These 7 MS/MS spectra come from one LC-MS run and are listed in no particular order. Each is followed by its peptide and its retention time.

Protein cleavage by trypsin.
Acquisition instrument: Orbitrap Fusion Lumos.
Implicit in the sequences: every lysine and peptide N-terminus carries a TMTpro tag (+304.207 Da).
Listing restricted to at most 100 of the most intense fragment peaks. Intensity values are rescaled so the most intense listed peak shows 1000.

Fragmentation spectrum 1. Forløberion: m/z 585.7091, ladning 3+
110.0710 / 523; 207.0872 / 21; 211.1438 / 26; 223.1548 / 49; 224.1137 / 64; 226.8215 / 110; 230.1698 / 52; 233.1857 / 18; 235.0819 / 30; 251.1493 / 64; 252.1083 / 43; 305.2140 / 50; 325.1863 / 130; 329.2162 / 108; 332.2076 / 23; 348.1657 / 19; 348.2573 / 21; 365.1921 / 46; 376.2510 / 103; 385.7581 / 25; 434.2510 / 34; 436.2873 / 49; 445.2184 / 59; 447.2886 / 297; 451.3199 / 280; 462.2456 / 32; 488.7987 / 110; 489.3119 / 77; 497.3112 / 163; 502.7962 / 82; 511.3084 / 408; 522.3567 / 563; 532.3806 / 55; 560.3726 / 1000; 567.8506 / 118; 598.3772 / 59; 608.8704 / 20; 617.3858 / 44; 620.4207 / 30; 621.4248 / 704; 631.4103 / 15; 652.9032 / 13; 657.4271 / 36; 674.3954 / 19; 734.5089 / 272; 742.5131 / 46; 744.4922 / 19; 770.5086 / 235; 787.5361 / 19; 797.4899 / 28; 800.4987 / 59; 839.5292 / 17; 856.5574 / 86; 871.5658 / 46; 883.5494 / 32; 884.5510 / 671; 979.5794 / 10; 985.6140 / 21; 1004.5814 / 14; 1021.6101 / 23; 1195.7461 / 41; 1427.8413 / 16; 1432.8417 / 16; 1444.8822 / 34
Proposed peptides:
- AALPLNHLVAK, 0.99
Assigned peaks: imm(H) (110.0710); internal LP (211.1438); internal HL-CO (223.1548); internal NH-CO (224.1137); internal HL (251.1493); internal NH (252.1083); whole tag (305.2140); internal PLN (325.1863); a1 (348.2573); internal LNH (365.1921); b1 (376.2510); y5(2+) (436.2873); b2 (447.2886); y1 (451.3199); internal PLNH (462.2456); b7-NH3(2+) (502.7962); b7(2+) (511.3084); y2 (522.3567); a3 (532.3806); b3 (560.3726); b8(2+) (567.8506); y8(2+) (598.3772); b9-NH3(2+) (608.8704); b9(2+) (617.3858); y3 (621.4248); b10(2+) (652.9032); b4 (657.4271); internal PLNHLV (674.3954); y4 (734.5089); a5 (742.5131); b5 (770.5086); a6 (856.5574); y5 (871.5658); b6 (884.5510); y6 (985.6140); b7-NH3 (1004.5814); b7 (1021.6101); y8 (1195.7461)
RT (min): 69.2

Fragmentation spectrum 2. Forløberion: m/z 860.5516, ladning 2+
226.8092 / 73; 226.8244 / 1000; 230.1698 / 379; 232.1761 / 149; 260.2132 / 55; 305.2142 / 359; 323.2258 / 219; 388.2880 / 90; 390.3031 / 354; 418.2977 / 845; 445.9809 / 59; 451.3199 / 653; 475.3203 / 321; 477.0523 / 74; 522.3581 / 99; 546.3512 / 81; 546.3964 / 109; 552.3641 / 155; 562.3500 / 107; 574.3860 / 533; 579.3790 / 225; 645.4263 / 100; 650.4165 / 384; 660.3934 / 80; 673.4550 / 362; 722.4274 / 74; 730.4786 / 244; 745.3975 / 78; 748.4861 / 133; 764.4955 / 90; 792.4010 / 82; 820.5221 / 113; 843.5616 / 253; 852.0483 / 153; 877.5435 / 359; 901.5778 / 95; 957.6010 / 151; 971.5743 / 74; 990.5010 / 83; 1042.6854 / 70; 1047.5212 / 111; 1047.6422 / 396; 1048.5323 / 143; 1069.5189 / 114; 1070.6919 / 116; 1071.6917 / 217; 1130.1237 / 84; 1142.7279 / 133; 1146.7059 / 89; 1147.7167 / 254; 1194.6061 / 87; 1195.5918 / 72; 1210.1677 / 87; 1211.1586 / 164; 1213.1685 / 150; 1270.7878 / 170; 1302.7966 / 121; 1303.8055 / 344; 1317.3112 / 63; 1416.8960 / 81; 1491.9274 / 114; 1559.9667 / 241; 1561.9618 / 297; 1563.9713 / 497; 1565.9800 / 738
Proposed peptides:
- IGVVGLGGIAQK, 0.99
Assigned peaks: whole tag (305.2142); a1 (390.3031); b1 (418.2977); y1 (451.3199); b2 (475.3203); a3 (546.3964); y2-NH3 (562.3500); b3 (574.3860); y2 (579.3790); y3 (650.4165); b4 (673.4550); b5 (730.4786); y5 (820.5221); b6 (843.5616); prec-NH3(2+) (852.0483); y6 (877.5435); b8 (957.6010); y8 (1047.6422); b9 (1070.6919); y9 (1146.7059); y11 (1302.7966)
RT (min): 78.1

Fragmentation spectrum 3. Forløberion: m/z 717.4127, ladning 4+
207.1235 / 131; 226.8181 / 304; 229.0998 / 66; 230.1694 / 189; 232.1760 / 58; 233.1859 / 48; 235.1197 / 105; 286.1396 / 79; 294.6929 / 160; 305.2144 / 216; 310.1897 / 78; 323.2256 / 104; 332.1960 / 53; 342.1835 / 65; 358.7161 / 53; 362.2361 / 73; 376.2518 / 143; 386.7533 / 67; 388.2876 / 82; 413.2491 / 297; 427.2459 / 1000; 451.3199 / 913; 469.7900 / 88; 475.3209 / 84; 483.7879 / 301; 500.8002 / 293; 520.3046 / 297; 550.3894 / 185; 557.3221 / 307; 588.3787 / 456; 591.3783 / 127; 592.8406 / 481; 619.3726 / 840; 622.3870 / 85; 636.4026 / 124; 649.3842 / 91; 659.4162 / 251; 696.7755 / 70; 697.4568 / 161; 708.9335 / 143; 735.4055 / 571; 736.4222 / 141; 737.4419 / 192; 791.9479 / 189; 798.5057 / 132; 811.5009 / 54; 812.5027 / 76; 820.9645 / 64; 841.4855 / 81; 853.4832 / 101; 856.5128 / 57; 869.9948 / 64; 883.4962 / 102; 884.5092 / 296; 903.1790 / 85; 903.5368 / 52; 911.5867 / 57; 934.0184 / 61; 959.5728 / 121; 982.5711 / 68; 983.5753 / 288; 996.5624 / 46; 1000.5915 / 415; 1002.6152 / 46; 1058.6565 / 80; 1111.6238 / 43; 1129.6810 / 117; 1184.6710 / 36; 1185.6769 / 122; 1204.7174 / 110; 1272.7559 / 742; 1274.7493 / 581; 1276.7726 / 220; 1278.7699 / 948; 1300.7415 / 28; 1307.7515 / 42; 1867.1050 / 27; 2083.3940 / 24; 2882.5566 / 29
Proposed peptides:
- TNVPHIFAIGDIVGQPMLAHK, 0.99
Assigned peaks: internal PH-CO (207.1235); internal PM (229.0998); internal PH (235.1197); internal IGD (286.1396); y2(2+) (294.6929); whole tag (305.2144); internal IFA (332.1960); internal PML (342.1835); y4(2+) (386.7533); b5(2+) (427.2459); y1 (451.3199); b6(2+) (483.7879); y6(2+) (500.8002); b2 (520.3046); b7(2+) (557.3221); y2 (588.3787); a3 (591.3783); b8(2+) (592.8406); b3 (619.3726); b9(2+) (649.3842); y3 (659.4162); b11(2+) (735.4055); b12(2+) (791.9479); b13(2+) (841.4855); b5 (853.4832); b14(2+) (869.9948); y5 (903.5368); b15(2+) (934.0184); y6-NH3 (983.5753); y6 (1000.5915); y7-NH3 (1111.6238); b8 (1184.6710); y8 (1185.6769)
Probable second peptide in the scan: GLFNFVK/2 at m/z 716.94, with b2 (475.3209); y2 (550.3894); b3 (622.3870); y3 (697.4568); y4 (811.5009); b5 (883.4962); b6 (982.5711)
RT (min): 85.0

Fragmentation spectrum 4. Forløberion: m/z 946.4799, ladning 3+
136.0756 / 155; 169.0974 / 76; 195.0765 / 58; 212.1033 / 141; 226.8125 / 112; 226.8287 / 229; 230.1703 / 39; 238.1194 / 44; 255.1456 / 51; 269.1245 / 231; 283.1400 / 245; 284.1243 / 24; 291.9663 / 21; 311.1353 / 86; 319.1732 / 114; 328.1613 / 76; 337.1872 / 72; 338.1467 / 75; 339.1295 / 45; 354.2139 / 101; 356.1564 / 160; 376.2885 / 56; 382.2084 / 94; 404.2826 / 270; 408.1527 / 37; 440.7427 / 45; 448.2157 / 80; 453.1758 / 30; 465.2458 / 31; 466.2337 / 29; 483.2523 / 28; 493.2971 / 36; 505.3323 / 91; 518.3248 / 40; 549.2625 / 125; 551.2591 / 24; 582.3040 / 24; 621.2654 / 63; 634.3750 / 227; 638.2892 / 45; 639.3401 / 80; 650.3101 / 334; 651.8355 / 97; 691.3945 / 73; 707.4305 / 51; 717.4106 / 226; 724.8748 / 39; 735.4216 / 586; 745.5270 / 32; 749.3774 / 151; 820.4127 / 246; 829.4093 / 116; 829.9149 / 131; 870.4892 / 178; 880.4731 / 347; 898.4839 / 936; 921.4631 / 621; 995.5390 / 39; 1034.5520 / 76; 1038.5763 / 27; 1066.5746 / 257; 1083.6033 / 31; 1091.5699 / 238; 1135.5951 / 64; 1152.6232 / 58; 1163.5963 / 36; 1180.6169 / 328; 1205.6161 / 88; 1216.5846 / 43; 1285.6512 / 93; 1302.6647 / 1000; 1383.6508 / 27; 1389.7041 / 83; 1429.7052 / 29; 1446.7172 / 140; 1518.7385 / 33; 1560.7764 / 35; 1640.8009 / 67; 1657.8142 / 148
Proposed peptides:
- VTETYPANPNGSPNGITAVTTESGR, 0.99
Assigned peaks: imm(Y) (136.0756); internal PA (169.0974); internal NP (212.1033); internal PNG (269.1245); internal PAN (283.1400); y3 (319.1732); internal PNGS (356.1564); a1 (376.2885); internal PNGI (382.2084); b1 (404.2826); y4 (448.2157); b2 (505.3323); y5 (549.2625); internal PANPNG (551.2591); b3 (634.3750); y6 (650.3101); y13(2+) (651.8355); a4 (707.4305); b4-H2O (717.4106); b4 (735.4216); y7 (749.3774); y8 (820.4127); y17(2+) (829.4093); y17(2+) isotope (829.9149); a5 (870.4892); b5-H2O (880.4731); b5 (898.4839); y9 (921.4631); b6 (995.5390); y10 (1034.5520); a7 (1038.5763); b7 (1066.5746); y11 (1091.5699); a8 (1152.6232); b8-NH3 (1163.5963); b8 (1180.6169); y12 (1205.6161); y13 (1302.6647); y14 (1389.7041); y15 (1446.7172); b12-NH3 (1518.7385); y17-NH3 (1640.8009); y17 (1657.8142)
RT (min): 58.8

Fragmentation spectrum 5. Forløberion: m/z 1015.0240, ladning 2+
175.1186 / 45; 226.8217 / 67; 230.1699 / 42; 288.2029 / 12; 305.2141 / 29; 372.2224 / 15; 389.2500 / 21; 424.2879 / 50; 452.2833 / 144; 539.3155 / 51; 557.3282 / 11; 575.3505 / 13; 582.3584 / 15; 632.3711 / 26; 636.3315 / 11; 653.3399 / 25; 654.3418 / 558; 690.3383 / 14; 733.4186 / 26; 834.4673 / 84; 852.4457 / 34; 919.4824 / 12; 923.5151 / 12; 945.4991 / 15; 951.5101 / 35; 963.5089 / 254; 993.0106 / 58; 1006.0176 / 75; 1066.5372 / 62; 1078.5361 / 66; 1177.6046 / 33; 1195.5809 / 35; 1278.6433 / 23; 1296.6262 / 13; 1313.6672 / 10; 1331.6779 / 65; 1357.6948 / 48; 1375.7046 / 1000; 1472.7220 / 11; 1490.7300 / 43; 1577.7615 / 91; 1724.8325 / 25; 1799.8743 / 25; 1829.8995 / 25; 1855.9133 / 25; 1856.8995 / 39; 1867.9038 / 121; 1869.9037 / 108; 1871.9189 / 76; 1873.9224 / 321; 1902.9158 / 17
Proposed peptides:
- FSDPTVDETTGSVTLR, 0.99
Assigned peaks: y1 (175.1186); y2 (288.2029); whole tag (305.2141); y3-NH3 (372.2224); y3 (389.2500); a1 (424.2879); b1 (452.2833); b2 (539.3155); y5 (575.3505); y6 (632.3711); b3-H2O (636.3315); b3 (654.3418); y7 (733.4186); y8 (834.4673); b5 (852.4457); a6 (923.5151); y9-H2O (945.4991); b6 (951.5101); y9 (963.5089); prec-H2O(2+) (1006.0176); b7 (1066.5372); y10 (1078.5361); y11 (1177.6046); b8 (1195.5809); y12 (1278.6433); b9 (1296.6262); y13-H2O (1357.6948); y13 (1375.7046); y14-H2O (1472.7220); y14 (1490.7300); y15 (1577.7615)
RT (min): 64.4

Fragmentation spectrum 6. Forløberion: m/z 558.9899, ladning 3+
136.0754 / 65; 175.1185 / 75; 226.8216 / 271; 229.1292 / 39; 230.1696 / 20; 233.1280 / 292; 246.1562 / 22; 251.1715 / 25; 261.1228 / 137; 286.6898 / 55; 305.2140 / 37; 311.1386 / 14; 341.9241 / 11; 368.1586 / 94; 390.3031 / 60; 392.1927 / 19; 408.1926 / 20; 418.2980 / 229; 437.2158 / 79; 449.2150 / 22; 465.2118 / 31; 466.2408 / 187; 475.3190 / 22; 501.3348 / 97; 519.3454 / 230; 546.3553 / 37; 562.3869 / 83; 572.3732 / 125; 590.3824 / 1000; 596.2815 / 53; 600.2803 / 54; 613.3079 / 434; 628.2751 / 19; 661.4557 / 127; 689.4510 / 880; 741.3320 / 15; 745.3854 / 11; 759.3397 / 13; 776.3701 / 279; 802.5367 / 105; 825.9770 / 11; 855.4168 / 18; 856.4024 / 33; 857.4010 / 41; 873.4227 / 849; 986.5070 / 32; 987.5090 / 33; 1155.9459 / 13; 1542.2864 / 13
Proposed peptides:
- ITAVIPYFGYAR, 0.99
Assigned peaks: imm(Y) (136.0754); y1 (175.1185); y2-NH3 (229.1292); internal PY-CO (233.1280); y2 (246.1562); internal PY (261.1228); whole tag (305.2140); internal YF (311.1386); internal YFG (368.1586); a1 (390.3031); y3-NH3 (392.1927); internal PYF (408.1926); b1 (418.2980); y7(2+) (437.2158); y4-NH3 (449.2150); internal PYFG (465.2118); y4 (466.2408); b2-H2O (501.3348); b2 (519.3454); a3 (562.3869); b3-H2O (572.3732); b3 (590.3824); y5-NH3 (596.2815); y5 (613.3079); internal PYFGY (628.2751); a4 (661.4557); b4 (689.4510); y6-NH3 (759.3397); y6 (776.3701); b5 (802.5367); y7-NH3 (856.4024); y7 (873.4227); y8 (986.5070); y8 isotope (987.5090)
RT (min): 87.6

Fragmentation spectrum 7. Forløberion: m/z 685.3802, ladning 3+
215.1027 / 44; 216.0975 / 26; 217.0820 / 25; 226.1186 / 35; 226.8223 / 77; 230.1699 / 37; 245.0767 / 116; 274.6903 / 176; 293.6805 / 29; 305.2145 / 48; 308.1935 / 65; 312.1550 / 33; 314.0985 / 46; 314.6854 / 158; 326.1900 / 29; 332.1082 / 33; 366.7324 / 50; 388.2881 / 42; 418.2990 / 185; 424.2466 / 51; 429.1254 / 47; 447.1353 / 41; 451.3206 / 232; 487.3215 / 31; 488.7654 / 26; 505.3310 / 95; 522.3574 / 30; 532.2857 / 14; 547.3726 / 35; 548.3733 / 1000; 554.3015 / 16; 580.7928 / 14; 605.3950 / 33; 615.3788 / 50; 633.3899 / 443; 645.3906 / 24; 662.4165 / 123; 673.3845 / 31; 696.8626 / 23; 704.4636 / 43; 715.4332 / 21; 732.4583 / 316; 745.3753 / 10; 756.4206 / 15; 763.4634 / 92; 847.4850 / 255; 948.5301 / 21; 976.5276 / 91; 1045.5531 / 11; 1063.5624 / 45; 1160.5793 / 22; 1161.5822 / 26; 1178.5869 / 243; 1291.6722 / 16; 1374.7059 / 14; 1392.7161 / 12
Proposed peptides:
- LSQVDESDLTNPK, 0.99
Assigned peaks: internal VD (215.1027); internal SQ (216.0975); internal ES (217.0820); internal DE (245.0767); y2(2+) (274.6903); whole tag (305.2145); internal DES-H2O (314.0985); internal DES (332.1082); b1 (418.2990); internal DESD (447.1353); y1 (451.3206); b2-H2O (487.3215); b2 (505.3310); y2 (548.3733); a3 (605.3950); b3-H2O (615.3788); b3 (633.3899); y3-NH3 (645.3906); y3 (662.4165); a4 (704.4636); b4-NH3 (715.4332); b4 (732.4583); y4 (763.4634); b5 (847.4850); a6 (948.5301); b6 (976.5276); b7-H2O (1045.5531); b7 (1063.5624); b8-H2O (1160.5793); b8-H2O isotope (1161.5822); b8 (1178.5869); b9 (1291.6722); b10-H2O (1374.7059); b10 (1392.7161)
RT (min): 61.5